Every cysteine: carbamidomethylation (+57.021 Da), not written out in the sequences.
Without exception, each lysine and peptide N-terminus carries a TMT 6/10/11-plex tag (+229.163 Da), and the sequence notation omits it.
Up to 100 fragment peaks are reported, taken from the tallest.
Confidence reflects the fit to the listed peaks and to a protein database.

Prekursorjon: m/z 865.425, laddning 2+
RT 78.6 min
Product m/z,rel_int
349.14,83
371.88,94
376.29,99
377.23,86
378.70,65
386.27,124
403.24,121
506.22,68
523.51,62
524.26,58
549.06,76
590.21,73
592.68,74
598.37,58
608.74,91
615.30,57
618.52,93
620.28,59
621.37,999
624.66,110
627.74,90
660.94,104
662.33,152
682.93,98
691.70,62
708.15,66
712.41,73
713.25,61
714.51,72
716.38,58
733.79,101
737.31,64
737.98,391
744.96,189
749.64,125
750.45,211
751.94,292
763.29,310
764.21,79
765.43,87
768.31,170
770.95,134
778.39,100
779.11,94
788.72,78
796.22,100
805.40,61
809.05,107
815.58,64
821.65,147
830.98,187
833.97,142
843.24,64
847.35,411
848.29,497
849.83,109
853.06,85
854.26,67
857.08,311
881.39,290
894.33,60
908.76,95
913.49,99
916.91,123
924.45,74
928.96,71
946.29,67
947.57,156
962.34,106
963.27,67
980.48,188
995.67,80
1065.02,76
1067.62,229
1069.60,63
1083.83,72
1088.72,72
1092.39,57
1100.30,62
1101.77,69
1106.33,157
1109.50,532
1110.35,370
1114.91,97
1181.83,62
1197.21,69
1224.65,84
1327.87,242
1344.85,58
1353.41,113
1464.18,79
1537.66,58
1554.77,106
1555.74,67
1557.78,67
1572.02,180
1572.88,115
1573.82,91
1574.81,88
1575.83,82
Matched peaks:
- y3 +NNR, 403.24
- y8, 962.34
- y9 +F, 1109.50
- y10 +D, 1224.65
- y11 +E, 1353.41
- b2 +FE, 506.22
- b3 +D, 621.37
- b4 +F, 768.31
- b5 +L, 881.39
- b6 +V, 980.48
- b7 +S, 1067.62
- y3-NH3, 386.27
- b11-H2O, 1537.66
- a1, 349.14
- y6 or b4-H2O, 750.45
- y8 M+1, 963.27
- y9 M+1, 1110.35
Interpretation: FEDFLVSMENNR [99%]
Modifications: only the fixed ones
Formula: C73[13C]4H117N18[15N]O24S
Explained intensity: 29%
Bond coverage: 8 of 11
From protein: Spectrin beta chain, erythrocytic (Sptb, P15508)
Position in protein: 1202-1213
Taxon: Mus musculus
Residues whose order the peaks leave open: M8-E9, N10-R12

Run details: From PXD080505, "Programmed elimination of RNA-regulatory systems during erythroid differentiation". Species in the dataset: Homo sapiens and Mus musculus. The sample: material: sorted blood reticulocytes; method: TMT multiplexed, SPS-MS3 with FAIMS; fraction: BPRP fraction 08. The enzyme used for digestion was trypsin. Precursors were fragmented using CID. Low-resolution MS/MS; allow 0.5 m/z on fragment masses.